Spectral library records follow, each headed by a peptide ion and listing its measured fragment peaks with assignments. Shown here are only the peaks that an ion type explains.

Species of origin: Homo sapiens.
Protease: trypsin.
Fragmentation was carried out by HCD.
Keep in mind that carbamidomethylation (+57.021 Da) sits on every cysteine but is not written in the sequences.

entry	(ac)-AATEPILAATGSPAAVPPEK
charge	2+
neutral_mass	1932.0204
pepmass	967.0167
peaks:
mz=183.149, rel=5, ann=PI-CO internal
mz=185.091, rel=2, ann=b2
mz=211.144, rel=6, ann=PI internal
mz=258.143, rel=2, ann=a3
mz=268.128, rel=16, ann=b3-H2O
mz=286.138, rel=3, ann=b3
mz=324.154, rel=2, ann=PPE internal
mz=324.227, rel=9, ann=PIL internal
mz=373.206, rel=6, ann=y3
mz=395.264, rel=10, ann=PILA internal
mz=397.171, rel=21, ann=b4-H2O
mz=415.181, rel=14, ann=b4
mz=452.248, rel=5, ann=y4-H2O
mz=466.301, rel=6, ann=PILAA internal
mz=470.260, rel=100, ann=y4
mz=494.223, rel=1, ann=b5-H2O
mz=512.233, rel=5, ann=b5
mz=567.349, rel=3, ann=PILAAT internal
mz=569.327, rel=3, ann=y5
mz=625.316, rel=9, ann=b6
mz=711.403, rel=2, ann=y7
mz=738.400, rel=12, ann=b7
mz=759.928, rel=2, ann=y16(2+)
mz=808.455, rel=8, ann=y8
mz=809.439, rel=14, ann=b8
mz=880.481, rel=6, ann=b9
mz=895.479, rel=5, ann=y9
mz=952.509, rel=12, ann=y10
mz=981.527, rel=3, ann=b10
mz=1020.539, rel=2, ann=b11-H2O
mz=1053.554, rel=9, ann=y11
mz=1107.557, rel=1, ann=b12-H2O
mz=1124.596, rel=10, ann=y12
mz=1177.613, rel=1, ann=y13-H2O
mz=1195.631, rel=7, ann=y13
mz=1308.712, rel=5, ann=y14
mz=1518.849, rel=5, ann=y16
Confidence: high